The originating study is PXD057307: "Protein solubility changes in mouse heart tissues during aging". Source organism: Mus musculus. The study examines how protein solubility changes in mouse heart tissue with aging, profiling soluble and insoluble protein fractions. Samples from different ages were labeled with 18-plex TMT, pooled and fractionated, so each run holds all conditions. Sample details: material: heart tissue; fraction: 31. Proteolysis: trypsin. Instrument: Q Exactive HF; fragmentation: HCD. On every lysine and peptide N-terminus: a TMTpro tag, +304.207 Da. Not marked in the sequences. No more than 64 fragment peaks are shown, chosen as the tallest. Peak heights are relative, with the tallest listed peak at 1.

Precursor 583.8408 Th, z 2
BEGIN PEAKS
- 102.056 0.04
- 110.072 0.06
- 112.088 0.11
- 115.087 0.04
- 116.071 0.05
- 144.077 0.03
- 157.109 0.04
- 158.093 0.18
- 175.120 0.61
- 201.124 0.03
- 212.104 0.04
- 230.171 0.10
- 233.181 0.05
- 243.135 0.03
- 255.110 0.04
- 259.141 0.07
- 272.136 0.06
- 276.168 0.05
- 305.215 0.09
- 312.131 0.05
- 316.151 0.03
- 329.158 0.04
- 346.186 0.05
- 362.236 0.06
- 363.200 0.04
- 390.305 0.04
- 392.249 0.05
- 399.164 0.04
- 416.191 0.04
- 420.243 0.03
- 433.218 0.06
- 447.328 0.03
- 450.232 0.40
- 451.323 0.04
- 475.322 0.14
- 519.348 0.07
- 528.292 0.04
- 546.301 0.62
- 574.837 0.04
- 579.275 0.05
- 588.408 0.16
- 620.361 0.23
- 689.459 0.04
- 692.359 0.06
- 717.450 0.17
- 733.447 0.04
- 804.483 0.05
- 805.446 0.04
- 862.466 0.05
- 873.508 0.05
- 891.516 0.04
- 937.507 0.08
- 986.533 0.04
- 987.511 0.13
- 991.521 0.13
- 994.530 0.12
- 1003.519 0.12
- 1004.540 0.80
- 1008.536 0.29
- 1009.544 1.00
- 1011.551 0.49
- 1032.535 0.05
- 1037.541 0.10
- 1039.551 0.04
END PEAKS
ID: GLLESSTR (high, 99%)
Mods: only the fixed ones | Molecular formula: C43[13C]7H88N12[15N]2O17 | Precursor error: +3.7 ppm | Share of listed intensity explained: 32% | Bonds covered: 7 of 7 | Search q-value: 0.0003 | Precursor neutral mass: 1165.667 Da
Fragment annotation: 102.056 (imm(E)), 112.088 (imm(R-NH3)), 157.109 (y1-H2O), 158.093 (y1-NH3), 175.120 (y1), 259.141 (y2-NH3), 276.168 (y2), 305.215 (tag ion), 362.236 (b1), 363.200 (y3), 447.328 (a2), 450.232 (y4), 475.322 (b2), 574.837 (p-H2O++), 579.275 (y5), 588.408 (b3), 689.459 (a4), 692.359 (y6), 717.450 (b4), 804.483 (b5), 805.446 (y7), 873.508 (b6-H2O), 891.516 (b6)